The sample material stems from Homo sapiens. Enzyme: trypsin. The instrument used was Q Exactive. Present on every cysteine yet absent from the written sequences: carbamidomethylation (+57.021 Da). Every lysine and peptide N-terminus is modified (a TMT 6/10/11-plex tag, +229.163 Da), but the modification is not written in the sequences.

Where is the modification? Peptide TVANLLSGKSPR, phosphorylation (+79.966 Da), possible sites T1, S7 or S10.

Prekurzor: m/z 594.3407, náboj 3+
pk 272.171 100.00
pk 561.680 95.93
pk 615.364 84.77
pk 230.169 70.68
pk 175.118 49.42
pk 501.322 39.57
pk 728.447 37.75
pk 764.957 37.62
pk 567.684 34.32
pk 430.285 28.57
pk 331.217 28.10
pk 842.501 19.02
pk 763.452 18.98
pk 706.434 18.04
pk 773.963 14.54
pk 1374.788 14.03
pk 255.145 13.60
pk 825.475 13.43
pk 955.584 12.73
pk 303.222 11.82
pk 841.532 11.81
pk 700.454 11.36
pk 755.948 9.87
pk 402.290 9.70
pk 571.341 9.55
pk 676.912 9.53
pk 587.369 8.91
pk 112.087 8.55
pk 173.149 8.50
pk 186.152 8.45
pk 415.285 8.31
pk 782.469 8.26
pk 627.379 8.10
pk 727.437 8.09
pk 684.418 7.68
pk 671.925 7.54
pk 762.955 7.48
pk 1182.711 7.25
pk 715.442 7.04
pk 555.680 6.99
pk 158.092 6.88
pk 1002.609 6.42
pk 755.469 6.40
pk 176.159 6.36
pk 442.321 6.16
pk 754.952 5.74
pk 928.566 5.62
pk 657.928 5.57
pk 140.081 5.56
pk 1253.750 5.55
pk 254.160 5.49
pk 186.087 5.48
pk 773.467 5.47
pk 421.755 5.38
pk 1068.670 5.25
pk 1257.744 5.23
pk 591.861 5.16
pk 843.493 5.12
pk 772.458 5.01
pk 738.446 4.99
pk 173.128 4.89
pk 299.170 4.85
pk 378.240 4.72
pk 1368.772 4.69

Ion(s) b9(2+) at 671.925 and b7 at 928.566: match for S10, no match for S7. There is a fit between b3 at 501.322, b4 at 615.364 and b5 at 728.447 and S10, and none between b3 at 501.322, b4 at 615.364 and b5 at 728.447 and T1. S10 is the site: TVANLLSGKS[Phospho]PR.

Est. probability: 99%
Peak labels: {"272.171": "y2", "561.680": "precursor-H3PO4(3+)", "615.364": "b4", "230.169": "whole tag", "175.118": "y1", "501.322": "b3", "728.447": "b5", "430.285": "b2", "331.217": "b1", "842.501": "y6-H3PO4", "706.434": "b10-H3PO4(2+)", "255.145": "y2-NH3", "955.584": "y7-H3PO4", "303.222": "a1", "841.532": "b6", "700.454": "a5", "402.290": "a2", "676.912": "y11-H3PO4(2+)", "587.369": "a4", "112.087": "imm(R-NH3)", "415.285": "int GK", "627.379": "y10-H3PO4(2+)", "671.925": "b9(2+)", "1182.711": "y9-H3PO4", "158.092": "y1-NH3", "755.469": "y5-H3PO4", "928.566": "b7", "1253.750": "y10-H3PO4", "254.160": "y2-H2O", "186.087": "int AN", "421.755": "y6-H3PO4(2+)", "1068.670": "y8-H3PO4", "591.861": "y9-H3PO4(2+)", "299.170": "int ANL", "378.240": "y5-H3PO4(2+)"}